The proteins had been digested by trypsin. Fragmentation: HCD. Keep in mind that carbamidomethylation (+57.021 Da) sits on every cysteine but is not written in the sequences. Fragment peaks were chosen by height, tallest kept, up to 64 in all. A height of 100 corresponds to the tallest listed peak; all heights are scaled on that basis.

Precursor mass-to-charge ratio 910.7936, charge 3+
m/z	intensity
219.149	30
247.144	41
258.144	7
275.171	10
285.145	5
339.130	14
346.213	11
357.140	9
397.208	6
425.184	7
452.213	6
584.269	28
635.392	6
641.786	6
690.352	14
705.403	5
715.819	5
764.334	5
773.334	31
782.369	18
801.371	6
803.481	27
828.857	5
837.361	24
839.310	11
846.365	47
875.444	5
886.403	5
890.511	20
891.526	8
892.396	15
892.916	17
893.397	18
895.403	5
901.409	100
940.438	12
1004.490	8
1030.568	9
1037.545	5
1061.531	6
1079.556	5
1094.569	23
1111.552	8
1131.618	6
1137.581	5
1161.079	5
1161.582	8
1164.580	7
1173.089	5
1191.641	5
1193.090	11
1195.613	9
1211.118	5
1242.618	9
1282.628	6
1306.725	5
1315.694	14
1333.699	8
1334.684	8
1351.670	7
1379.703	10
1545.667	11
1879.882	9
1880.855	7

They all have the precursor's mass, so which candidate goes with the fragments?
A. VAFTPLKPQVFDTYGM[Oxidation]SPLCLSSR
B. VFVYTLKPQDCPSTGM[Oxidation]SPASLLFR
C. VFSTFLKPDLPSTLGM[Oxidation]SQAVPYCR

B fits best.

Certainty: firm, 99%
Explained peaks: 247.144: b2, 219.149: a2, 803.481: y7, 1094.569: y10, 890.511: y8, 690.352: y13^2, 1315.694: y13-64, 940.438: y17^2, 1193.090: y21^2, 346.213: b3, 1379.703: y13, 1879.882: y17, 1195.613: y11, 1242.618: y22^2, 1030.568: y10-64, 1161.582: y21-64^2 isotope, 1004.490: y18^2, 1111.552: y20^2, 1351.670: b11, 1131.618: y11-64, 635.392: y5, 1037.545: y9, 1079.556: y20-64^2, 1161.079: y21-64^2, 1191.641: b10, 705.403: b6-18